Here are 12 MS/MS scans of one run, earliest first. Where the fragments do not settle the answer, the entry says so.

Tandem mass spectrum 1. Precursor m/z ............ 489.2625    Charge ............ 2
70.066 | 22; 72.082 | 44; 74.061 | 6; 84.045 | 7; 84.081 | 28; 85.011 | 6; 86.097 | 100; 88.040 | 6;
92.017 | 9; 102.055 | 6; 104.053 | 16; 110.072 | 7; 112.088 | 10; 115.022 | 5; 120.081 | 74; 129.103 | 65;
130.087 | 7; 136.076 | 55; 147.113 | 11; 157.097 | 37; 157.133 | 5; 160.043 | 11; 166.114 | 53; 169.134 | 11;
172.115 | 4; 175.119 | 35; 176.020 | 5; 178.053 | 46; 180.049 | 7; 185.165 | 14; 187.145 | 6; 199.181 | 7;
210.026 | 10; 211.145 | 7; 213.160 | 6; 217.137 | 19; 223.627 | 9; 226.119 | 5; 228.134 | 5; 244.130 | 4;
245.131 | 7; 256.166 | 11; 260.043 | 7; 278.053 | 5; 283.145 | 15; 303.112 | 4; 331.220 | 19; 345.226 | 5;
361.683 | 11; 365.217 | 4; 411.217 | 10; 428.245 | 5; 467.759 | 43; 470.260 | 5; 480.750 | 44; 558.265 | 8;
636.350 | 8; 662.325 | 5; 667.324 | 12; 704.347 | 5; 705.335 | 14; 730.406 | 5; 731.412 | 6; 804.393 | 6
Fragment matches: y1 +R (175.12), y2 +R (331.22), y5(2+) +FED (361.68), y6(2+) +V (411.22), b1 +[Carbamyl]-L (157.10), b2 +V (256.17), y4-NH3 (558.27), y5-H2O (704.35), y5-NH3 (705.34), a1 (129.10), precursor-NH3(2+) (480.75), imm V (72.08), imm E-H2O (84.05), imm L/I (86.10), imm D (88.04), imm E (102.06), imm R-NH3 (112.09), imm F (120.08)
Top candidate: [Carbamyl]-LVFEDRR
Confidence: high, 90%
Runners-up: nothing close
PTMs: carbamylation on the N-terminus | Observed mass: 976.510 Da | Residues whose order the peaks leave open: F3-D5

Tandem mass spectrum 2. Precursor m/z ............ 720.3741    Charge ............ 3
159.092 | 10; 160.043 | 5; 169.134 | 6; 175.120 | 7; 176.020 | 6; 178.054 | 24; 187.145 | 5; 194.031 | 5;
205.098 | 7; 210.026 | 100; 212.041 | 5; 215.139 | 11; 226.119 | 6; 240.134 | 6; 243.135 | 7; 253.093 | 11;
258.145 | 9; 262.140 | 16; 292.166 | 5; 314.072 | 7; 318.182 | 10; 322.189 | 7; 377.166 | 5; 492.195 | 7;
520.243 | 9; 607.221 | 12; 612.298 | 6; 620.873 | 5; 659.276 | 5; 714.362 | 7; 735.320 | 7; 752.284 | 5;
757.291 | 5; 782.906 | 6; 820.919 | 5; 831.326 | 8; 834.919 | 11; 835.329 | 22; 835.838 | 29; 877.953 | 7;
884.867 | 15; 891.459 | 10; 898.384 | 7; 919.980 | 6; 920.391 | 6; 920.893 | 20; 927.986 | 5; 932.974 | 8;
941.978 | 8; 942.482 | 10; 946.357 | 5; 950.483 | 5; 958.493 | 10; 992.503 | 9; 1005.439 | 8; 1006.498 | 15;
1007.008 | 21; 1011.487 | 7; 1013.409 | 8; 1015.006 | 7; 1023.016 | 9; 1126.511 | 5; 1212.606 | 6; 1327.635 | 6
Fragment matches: y16(2+) (958.49), y17(2+) +E (1023.02), b2 +LE (243.14), b10 (1212.61), b11 +D (1327.64), b14(2+) +RNA (834.92), b15(2+) +L (891.46), b16(2+) +T (941.98), b17(2+) +E (1006.50), y2-H2O (258.15), y14-NH3(2+) (820.92), b16-H2O(2+) (932.97), a2 (215.14), precursor-NH3(3+) (714.36), b16(2+) 13C (942.48), b17(2+) 13C (1007.01)
Top candidate: LEEEIRELAEDRNALTEK selected as M+1
Confidence: high, 85%
Runners-up: nothing close
PTMs: none | Observed mass: 2158.100 Da (M+1 peak) | Residues whose order the peaks leave open: E3-E10, R12-A14

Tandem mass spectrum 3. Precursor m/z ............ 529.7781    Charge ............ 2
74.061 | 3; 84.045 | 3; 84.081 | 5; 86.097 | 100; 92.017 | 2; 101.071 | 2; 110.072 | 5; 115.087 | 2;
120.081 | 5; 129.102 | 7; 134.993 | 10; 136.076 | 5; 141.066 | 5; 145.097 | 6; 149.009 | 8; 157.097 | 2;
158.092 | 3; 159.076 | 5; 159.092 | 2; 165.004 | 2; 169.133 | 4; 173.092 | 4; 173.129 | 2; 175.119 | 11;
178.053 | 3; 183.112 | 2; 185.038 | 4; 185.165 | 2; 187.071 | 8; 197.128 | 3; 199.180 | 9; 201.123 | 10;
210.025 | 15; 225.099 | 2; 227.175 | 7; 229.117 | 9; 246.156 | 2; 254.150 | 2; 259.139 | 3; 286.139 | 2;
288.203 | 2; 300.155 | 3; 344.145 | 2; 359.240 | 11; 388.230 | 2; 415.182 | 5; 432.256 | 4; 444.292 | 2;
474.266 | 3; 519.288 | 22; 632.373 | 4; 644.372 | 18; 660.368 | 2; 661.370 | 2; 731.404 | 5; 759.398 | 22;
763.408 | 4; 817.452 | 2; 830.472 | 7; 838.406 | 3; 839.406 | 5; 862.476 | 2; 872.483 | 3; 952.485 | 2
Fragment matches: y1 +R (175.12), y2 +A (246.16), y3 +I (359.24), y4 +D (474.27), y6 +LG (644.37), y7 +D (759.40), y8 +L (872.48), b2 +AD (187.07), b3 +L (300.16), b4 +D (415.18), y1-NH3 (158.09), a2 (159.08), internal-DL-CO (201.12), internal-DL (229.12), internal-DLG (286.14), internal-DLD (344.15), imm L/I (86.10)
Top candidate: ADLDLGDIAR
Confidence: low, 50%
Runners-up: ADIDLGDIAR (low, 50%)
Leucine and isoleucine cannot be told apart here.
Observed mass: 1057.542 Da

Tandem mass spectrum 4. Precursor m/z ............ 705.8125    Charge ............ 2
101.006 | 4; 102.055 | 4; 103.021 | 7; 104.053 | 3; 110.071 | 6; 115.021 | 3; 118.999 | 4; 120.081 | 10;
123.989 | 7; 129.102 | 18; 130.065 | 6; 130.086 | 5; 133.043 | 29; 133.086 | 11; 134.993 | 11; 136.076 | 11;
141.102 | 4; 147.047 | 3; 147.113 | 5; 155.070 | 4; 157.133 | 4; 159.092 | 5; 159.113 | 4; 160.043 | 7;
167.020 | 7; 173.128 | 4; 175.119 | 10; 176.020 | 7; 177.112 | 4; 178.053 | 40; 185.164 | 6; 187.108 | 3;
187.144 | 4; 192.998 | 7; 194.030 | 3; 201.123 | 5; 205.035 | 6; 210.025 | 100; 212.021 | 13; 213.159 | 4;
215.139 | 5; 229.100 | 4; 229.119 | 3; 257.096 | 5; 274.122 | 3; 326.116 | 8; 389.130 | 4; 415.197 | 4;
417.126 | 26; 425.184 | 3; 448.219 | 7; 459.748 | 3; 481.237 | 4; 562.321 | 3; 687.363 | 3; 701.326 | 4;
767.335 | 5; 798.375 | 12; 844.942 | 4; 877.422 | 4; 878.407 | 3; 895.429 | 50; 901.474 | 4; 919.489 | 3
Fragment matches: y1 +K (147.11), y4 +YGN (481.24), y6 +GY (701.33), y7 +P (798.38), y8 +P (895.43), y8(2+) (448.22), b2 +C[Pyro-carbamidomethyl]L (257.10), b3 +C[Carbamidomethyl] (417.13), y1-H2O (129.10), y1-NH3 (130.09), y8-NH3 (878.41), a2 (229.10), a3 (389.13), internal-PPGY (415.20), imm C(cam) (133.04), imm Y (136.08)
Top candidate: C[Pyro-carbamidomethyl]LC[Carbamidomethyl]VPPGYYGNK
Confidence: moderate, 75%
Runners-up: nothing close
Observed mass: 1409.610 Da

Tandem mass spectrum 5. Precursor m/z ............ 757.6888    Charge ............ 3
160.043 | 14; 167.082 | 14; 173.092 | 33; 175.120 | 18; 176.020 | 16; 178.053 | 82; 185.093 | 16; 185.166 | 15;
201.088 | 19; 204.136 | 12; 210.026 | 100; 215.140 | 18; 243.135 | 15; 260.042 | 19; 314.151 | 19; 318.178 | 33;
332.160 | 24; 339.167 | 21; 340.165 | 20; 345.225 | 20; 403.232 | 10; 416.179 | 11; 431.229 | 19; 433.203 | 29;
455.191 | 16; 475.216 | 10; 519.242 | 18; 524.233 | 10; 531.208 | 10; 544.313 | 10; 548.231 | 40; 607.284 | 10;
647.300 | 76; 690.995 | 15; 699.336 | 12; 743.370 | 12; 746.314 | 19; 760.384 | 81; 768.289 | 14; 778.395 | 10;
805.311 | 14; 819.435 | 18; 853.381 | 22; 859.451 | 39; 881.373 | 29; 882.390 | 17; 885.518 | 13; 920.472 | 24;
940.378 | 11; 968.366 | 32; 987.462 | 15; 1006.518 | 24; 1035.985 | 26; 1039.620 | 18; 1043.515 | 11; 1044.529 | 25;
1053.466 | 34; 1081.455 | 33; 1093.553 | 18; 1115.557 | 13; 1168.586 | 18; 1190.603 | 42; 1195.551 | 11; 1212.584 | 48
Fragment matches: y2 +GK (204.14), y3 +N (318.18), y4 +D (433.20), y5 +D (548.23), y6 +V (647.30), y7 +I (760.38), y8 +V (859.45), y9 +F (1006.52), y10 +S (1093.55), y11 +P (1190.60), y18(2+) (987.46), y19(2+) +P (1035.99), y19(3+) (691.00), b2 +AE (201.09), b8 (805.31), b9 +Y (968.37), b10 +L (1081.46), y4-NH3 (416.18), y5-NH3 (531.21), a2 (173.09), a9 (940.38), a10 (1053.47), internal-PSF-H2O (314.15), internal-PSF (332.16), internal-PSFV (431.23), internal-PSFVI (544.31)
Top candidate: AEPGANDQYLPSFVIVDDNGK plus a sodium ion in place of a proton (+21.982 Da), site not determined
Confidence: high, 90%
Runners-up: nothing close
Observed mass: 2270.045 Da

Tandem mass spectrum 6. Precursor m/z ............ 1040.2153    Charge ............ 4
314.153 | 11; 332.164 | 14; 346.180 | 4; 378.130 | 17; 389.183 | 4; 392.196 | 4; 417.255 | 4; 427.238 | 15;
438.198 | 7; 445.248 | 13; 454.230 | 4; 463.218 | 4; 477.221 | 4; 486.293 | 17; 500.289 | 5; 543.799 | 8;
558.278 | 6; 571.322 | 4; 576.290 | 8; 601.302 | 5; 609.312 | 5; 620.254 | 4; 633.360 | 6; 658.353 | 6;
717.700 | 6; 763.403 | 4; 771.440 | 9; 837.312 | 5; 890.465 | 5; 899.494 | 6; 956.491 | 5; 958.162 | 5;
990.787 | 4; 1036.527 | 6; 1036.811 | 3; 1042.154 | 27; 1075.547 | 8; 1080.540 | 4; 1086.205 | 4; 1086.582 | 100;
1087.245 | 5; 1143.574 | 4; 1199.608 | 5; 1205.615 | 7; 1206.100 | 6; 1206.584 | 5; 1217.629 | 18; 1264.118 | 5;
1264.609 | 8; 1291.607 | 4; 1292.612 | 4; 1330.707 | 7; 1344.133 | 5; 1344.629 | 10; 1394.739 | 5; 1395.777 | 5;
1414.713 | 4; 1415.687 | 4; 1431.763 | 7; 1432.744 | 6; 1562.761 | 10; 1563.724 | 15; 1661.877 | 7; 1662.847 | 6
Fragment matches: y5 (571.32), y6 +S (658.35), y7 +L (771.44), y8 +Q (899.49), y10 +YH (1199.61), y13 +GSA (1414.71), y22(2+) (1264.61), y23(2+) +C[Carbamidomethyl] (1344.63), b3 +DFD (378.13), b5 +IE (620.25), b7 +GC[Carbamidomethyl] (837.31)
Top candidate: DFDIEGC[Carbamidomethyl]PVPGPADC[Carbamidomethyl]PANSKN[Deamidated]WWEGSAYHQLSPVEAR
Confidence: very low, 30%
Runners-up: DFDIEGC[Carbamidomethyl]PVPGPADC[Carbamidomethyl]PAN[Deamidated]SKNWWEGSAYHQLSPVEAR (very low, 30%); DFDIEGC[Carbamidomethyl]PVPGPADC[Carbamidomethyl]PANSKNWWEGSAYHQLSPVEAR selected as M+1 (very low, 15%)
Observed mass: 4156.832 Da

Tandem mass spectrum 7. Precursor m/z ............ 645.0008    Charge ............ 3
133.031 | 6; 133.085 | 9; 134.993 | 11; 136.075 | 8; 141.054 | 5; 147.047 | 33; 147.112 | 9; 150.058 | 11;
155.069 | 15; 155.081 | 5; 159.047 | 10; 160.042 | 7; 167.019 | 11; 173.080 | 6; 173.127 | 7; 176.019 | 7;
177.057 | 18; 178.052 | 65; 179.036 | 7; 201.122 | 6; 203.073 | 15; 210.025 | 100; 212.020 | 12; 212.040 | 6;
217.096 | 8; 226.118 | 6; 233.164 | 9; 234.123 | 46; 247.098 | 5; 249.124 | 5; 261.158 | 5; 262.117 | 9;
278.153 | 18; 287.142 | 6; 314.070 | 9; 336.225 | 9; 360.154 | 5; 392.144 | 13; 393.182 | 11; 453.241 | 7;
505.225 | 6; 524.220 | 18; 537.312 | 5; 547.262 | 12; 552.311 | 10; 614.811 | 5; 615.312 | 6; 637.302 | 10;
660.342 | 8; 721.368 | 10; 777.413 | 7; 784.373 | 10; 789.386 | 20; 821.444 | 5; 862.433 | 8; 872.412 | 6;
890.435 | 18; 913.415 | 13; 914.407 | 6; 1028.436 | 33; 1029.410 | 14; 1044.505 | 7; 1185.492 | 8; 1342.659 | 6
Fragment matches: y1 +M (150.06), y2 +V (249.12), b4 (547.26), b5 +I (660.34), b6 +E (789.39), b7 +T (890.44), b9 +PG (1044.51), b11(2+) +LA (614.81), b12 +N (1342.66), b13(2+) +V (721.37), b7-H2O (872.41), a7 (862.43), b11(2+) 13C (615.31)
Top candidate: FRQDIETPGLANVAATVM
Confidence: high, 90%
Runners-up: nothing close
PTMs: none | Observed mass: 1931.981 Da | Residues whose order the peaks leave open: F1-D4, P8-G9, L10-A11, A14-T16

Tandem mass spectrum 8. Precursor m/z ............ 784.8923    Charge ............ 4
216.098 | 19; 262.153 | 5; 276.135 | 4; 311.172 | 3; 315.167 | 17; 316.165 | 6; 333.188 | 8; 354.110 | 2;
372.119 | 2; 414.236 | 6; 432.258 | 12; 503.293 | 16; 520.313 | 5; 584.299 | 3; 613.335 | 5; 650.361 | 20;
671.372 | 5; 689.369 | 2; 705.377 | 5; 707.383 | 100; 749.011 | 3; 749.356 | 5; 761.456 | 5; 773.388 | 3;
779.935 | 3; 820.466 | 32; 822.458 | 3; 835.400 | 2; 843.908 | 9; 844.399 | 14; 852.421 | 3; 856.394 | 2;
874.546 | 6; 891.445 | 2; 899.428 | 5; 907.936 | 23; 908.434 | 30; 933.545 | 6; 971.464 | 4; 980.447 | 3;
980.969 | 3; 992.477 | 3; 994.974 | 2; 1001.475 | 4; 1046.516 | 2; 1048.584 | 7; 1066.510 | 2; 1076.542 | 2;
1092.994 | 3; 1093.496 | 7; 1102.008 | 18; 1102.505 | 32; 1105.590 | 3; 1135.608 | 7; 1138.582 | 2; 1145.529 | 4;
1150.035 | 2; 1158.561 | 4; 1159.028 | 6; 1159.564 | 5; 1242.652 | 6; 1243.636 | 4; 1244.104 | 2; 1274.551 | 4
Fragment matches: y2 +SR (262.15), y3 +A (333.19), y4 +V (432.26), y5 +A (503.29), y6 +F (650.36), y7 +G (707.38), y8 +L (820.47), y9 +L (933.55), y10 +D (1048.58), y11 +S (1135.61), b2 +SQ (216.10), b3 +V (315.17), b4 +V (414.24), b6 +KE (671.37), b10 (1105.59), b11 +H (1242.65), b16(2+) (843.91), b17(2+) +Q (907.94), b20(2+) +WSD (1102.01), b21(2+) +L (1158.56), y3-NH3 (316.17), y7-H2O (689.37), b16-NH3(2+) (835.40), b17-NH3(2+) (899.43), b20-H2O(2+) (1092.99), b20-NH3(2+) (1093.50), b21-NH3(2+) (1150.04), internal-GFA (276.14), b17(2+) 13C (908.43), b20(2+) 13C (1102.51)
Top candidate: SQVVKEGYTIHGNTGDQWSDLLGFAVASR selected as M+1
Confidence: moderate, 75%
Runners-up: SQVVKEGYTIHGN[Deamidated]TGDQWSDLLGFAVASR (very low, 10%)
Either deamidation, or the instrument picked a heavier isotope.
Observed mass: 3135.540 Da (M+1 peak)

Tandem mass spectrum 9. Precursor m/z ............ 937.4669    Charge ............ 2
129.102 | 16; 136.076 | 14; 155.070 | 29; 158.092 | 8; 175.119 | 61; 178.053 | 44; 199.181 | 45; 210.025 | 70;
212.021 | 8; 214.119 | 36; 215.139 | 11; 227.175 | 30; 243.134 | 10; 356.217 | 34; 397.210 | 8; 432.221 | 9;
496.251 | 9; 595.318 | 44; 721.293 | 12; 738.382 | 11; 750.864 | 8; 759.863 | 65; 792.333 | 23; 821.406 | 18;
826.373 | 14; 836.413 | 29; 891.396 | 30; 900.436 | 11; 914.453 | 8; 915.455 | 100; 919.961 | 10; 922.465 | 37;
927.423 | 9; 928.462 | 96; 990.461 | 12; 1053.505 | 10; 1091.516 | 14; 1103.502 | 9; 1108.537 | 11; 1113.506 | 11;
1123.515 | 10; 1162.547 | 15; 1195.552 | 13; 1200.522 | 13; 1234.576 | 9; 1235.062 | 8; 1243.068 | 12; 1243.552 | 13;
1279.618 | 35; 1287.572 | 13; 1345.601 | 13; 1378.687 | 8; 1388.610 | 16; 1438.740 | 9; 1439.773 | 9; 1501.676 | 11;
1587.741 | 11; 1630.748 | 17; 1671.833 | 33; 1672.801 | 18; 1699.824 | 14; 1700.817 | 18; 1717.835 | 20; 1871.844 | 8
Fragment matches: none
Top candidate: not identified
Observed mass: 1872.919 Da

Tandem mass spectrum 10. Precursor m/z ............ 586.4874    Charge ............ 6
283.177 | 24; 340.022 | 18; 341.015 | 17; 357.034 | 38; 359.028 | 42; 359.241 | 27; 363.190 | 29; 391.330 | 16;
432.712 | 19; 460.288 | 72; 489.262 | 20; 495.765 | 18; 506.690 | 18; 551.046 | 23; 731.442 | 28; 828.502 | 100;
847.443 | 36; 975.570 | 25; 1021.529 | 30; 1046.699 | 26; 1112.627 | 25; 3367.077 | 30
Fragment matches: y3 +AIR (359.24), y4 +T (460.29), y7 +GTL (731.44), y8 +P (828.50), y9 +F (975.57), y10 +H (1112.63)
Top candidate: IVAISLDDPKAHLVNDVEDVEKHFPGTLTAIR selected as M+1
Confidence: low, 50%
Runners-up: IVAISLDDPKAHLVN[Deamidated]DVEDVEKHFPGTLTAIR (very low, 5%)
Either deamidation, or the instrument picked a heavier isotope.
Observed mass: 3512.881 Da (M+1 peak)

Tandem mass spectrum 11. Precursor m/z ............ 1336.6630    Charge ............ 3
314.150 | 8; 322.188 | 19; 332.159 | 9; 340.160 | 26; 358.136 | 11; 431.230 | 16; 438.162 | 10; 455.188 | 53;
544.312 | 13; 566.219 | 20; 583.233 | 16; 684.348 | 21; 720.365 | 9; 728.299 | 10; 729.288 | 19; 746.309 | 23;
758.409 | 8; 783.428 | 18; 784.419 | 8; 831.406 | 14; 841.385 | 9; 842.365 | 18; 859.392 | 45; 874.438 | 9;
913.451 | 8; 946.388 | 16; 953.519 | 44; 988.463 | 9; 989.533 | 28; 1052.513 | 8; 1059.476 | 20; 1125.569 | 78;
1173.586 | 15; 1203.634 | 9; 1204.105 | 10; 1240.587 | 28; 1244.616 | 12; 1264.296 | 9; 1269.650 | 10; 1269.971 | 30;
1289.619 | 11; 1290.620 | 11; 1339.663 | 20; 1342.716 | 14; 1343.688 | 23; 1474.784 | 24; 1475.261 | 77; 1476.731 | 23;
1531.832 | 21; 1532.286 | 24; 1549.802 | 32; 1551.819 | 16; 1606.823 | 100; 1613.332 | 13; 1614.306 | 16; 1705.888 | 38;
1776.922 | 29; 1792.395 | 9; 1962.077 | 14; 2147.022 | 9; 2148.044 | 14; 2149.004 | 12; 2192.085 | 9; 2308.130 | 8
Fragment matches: y2 +FR (322.19), y5 +TFN (684.35), y8 +AVV (953.52), y10 +GD (1125.57), y11 +D (1240.59), y12 +V (1339.66), y14 +PI (1549.80), y15 +G (1606.82), y16 +V (1705.89), y17 +A (1776.92), y21 (2192.09), y28(2+) (1475.26), y30(2+) +YL (1613.33), y36(3+) (1269.97), b9 (946.39), b10 +L (1059.48), internal-PSF-H2O (314.15), internal-PSF (332.16), internal-PGAN (340.16), internal-NDQ (358.14), internal-PSFV (431.23), internal-PGAND (455.19), internal-PSFVI (544.31)
Top candidate: AEPGANDQYLPSFVIVDDN[Deamidated]GKAVGPIVDGDAVVTFNFR
Confidence: moderate, 80%
Runners-up: nothing close
Observed mass: 4006.967 Da

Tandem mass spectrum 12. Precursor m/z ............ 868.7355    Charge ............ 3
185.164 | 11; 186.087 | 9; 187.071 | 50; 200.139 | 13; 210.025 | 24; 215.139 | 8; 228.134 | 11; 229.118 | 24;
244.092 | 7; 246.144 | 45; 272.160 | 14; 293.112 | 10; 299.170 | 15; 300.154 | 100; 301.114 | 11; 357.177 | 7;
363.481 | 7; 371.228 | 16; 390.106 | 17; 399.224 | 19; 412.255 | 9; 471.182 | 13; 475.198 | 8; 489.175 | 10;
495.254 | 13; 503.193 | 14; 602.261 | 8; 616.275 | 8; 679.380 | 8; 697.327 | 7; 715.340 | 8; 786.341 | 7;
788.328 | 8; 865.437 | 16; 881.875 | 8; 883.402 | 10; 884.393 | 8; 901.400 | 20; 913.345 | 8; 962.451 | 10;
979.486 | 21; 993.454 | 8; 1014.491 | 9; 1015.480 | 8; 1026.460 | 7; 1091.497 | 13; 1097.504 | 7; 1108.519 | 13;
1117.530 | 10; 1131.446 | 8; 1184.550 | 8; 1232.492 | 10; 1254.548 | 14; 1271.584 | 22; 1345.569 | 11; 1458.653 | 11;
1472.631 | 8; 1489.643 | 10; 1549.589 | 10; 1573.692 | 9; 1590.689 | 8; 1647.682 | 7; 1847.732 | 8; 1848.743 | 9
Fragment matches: y2 +LN (246.14), y8 (865.44), y9 +N (979.49), y10 +E (1108.52), y11 +Y (1271.58), y13 +SM (1489.64), y14 +T (1590.69), b2 +GE (187.07), b3 +L (300.15), b4 +V (399.22), b8 (788.33), b9 +I (901.40), b10 +L (1014.49), y2-H2O (228.13), y2-NH3 (229.12), y9-NH3 (962.45), y10-NH3 (1091.50), y11-NH3 (1254.55), y13-NH3 (1472.63), y14-NH3 (1573.69), b6-H2O (495.25), b9-H2O (883.40), b12-H2O (1184.55), a3 (272.16), a4 (371.23), internal-AN (186.09), internal-LT (215.14), internal-EN (244.09), internal-YE (293.11), internal-LAN (299.17), internal-ENG (301.11), internal-GGC[Carbamidomethyl]D (390.11), internal-LANI (412.26)
Top candidate: GELVGGC[Carbamidomethyl]DILTSMYENGELANILN and a sodium ion in place of a proton (+21.982 Da), position not fixed by the fragments
Confidence: high, 90%
Runners-up: nothing close
Observed mass: 2603.185 Da

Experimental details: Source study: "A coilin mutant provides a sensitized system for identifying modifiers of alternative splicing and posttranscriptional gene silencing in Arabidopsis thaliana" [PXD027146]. Sample origin: Arabidopsis thaliana. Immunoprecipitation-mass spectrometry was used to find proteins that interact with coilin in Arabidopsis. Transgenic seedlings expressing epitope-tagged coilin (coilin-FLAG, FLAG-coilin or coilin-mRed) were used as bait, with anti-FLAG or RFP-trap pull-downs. Conditions of this sample: strain: Col-0; material: seedlings; time: 2 weeks old. Digestion enzyme: trypsin. Acquired on Q Exactive with HCD.